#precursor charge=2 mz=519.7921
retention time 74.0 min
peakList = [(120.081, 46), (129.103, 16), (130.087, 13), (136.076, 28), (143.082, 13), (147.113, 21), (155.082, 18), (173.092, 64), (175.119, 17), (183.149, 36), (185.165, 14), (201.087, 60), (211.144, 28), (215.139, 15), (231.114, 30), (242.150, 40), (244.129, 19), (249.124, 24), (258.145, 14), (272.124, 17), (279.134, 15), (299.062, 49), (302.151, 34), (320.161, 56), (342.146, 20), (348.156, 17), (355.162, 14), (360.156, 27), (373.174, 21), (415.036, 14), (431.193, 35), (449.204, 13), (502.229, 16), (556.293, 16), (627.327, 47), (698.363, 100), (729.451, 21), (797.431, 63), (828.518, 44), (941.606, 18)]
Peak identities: 175.119 (y1) | 556.293 (y4) | 627.327 (y5) | 698.363 (y6) | 797.431 (y7) | 242.150 (b3) | 120.081 (imm F)
Peptide candidates:
1. GAIVAASFFR, probability 99%
Modified residues: none
Error: +3.7 ppm
Neutral mass: 1037.570 Da
Stretches of unproven order: G1-I3, S7-F9

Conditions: Sample from Moorella thermoacetica ATCC 39073. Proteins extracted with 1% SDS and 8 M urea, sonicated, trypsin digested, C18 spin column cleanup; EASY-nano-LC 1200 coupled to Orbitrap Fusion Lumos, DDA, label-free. Sample conditions: strain: ATCC 39073. The digestion used trypsin. Note that the data were acquired on Orbitrap Fusion Lumos with HCD fragmentation.